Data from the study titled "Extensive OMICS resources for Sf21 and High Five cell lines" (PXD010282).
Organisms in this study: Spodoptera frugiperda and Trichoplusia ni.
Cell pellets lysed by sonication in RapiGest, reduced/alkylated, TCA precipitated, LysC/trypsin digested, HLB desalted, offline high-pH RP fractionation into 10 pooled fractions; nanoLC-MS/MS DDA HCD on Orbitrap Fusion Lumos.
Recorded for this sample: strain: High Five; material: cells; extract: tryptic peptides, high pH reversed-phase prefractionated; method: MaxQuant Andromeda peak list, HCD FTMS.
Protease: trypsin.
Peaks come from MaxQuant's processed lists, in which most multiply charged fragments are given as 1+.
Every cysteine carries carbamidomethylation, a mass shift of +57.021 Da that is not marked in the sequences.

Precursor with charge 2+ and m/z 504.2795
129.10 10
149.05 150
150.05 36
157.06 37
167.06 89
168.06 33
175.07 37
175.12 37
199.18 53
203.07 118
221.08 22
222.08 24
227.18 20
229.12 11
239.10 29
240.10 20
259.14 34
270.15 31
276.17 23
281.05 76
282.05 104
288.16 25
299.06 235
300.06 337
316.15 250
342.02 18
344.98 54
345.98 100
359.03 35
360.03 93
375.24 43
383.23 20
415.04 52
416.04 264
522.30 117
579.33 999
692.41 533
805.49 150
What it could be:
  SDLLGFVTR, 0.99
Modified residues: none | Molecular formula: C45H74N12O14 | Monoisotopic mass: 1006.5447 Da | Precursor error: -0.3 ppm | Explained intensity: 57% | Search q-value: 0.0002 | Protein's organism: Trichoplusia ni | Neutral mass: 1006.544 Da | Residues the ladder does not order: S1-D2
Annotation:
* 175.07 = a2
* 175.12 = y1
* 199.18 = int. LL-28
* 203.07 = b2
* 227.18 = int. LL
* 229.12 = int. DL
* 259.14 = y2-17
* 276.17 = y2
* 288.16 = a3
* 316.15 = b3
* 375.24 = y3
* 522.30 = y4
* 579.33 = y5
* 692.41 = y6
* 805.49 = y7